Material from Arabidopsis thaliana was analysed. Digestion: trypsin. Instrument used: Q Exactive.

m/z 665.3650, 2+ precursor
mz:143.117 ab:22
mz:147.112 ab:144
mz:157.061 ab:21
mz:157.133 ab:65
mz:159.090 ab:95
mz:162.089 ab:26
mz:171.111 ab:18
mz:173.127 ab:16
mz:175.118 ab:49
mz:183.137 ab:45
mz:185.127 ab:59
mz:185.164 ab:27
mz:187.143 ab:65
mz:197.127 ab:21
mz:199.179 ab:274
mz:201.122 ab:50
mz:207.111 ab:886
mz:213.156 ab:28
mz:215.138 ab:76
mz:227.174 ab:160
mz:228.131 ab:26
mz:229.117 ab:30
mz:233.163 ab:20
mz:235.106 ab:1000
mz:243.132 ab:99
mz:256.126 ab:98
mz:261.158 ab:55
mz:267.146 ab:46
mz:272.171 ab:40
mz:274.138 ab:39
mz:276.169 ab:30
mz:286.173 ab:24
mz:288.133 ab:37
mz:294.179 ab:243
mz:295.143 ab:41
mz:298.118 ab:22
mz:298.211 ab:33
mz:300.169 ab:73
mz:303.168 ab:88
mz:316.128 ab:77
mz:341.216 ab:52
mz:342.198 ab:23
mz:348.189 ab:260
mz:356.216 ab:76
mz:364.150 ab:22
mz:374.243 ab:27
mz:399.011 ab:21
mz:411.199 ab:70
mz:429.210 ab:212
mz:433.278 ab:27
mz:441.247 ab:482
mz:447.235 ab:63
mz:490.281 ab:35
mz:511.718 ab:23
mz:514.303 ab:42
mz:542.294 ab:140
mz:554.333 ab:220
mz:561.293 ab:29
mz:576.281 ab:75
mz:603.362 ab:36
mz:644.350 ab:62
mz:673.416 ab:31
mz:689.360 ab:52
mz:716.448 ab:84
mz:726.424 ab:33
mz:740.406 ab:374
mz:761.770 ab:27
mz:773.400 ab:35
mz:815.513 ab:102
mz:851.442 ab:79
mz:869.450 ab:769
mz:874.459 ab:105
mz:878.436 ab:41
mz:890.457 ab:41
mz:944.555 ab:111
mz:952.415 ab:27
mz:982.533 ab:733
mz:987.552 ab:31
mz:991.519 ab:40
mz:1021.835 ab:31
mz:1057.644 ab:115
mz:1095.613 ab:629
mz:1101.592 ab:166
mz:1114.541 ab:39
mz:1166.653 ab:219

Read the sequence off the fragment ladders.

Neutral mass 1328.715 Da (precursor m/z 665.3650, 2+).

We read the y series from the C-terminus, starting from water plus a proton (19.018):
y1 147.112: +128.094 = K
y2 294.179: +147.067 = F
y3 441.247: +147.068 = F
y4 554.333: +113.086 = L/I
y5 740.406: +186.073 = W
y6 869.450: +129.044 = E
y7 982.533: +113.083 = L/I
y8 1095.613: +113.080 = L/I
y9 1166.653: +71.040 = A
Intact peptide (MH+) less the final y ion: 163.07 = Y

Starting from a proton (1.007), the b series reads from the N-terminus:
b2 235.106: +234.099 = a gap, perhaps A + Y, or F + S, or H + P
b3 348.189: +113.083 = L/I

The peptide assignment is YALLEWLFFK, for which the calculated mass is 1328.717 Da. Caveat: nothing in these steps tells L from I.

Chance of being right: 99%
Ions assigned: 147.112 = y1+ | 157.133 = internal-AL-CO | 159.090 = immonium W | 185.127 = internal-AL | 199.179 = internal-LL-CO | 207.111 = a2+ | 215.138 = internal-LE-CO | 227.174 = internal-LL | 233.163 = internal-LF-CO | 235.106 = b2+ | 243.132 = internal-LE | 261.158 = internal-LF | 267.146 = internal-FF-CO | 272.171 = internal-WL-CO | 276.169 = y2-H2O+ | 288.133 = internal-EW-CO | 294.179 = y2+ | 295.143 = internal-FF | 298.118 = internal-EW-H2O | 298.211 = internal-ALL | 300.169 = internal-WL | 316.128 = internal-EW | 348.189 = b3+ | 356.216 = internal-LLE | 411.199 = internal-LEW-H2O | 429.210 = internal-LEW | 441.247 = y3+ | 447.235 = internal-WLF | 542.294 = internal-LLEW | 554.333 = y4+ | 576.281 = internal-EWLF | 740.406 = y5+ | 851.442 = y6-H2O+ | 869.450 = y6+ | 982.533 = y7+ | 1095.613 = y8+ | 1166.653 = y9+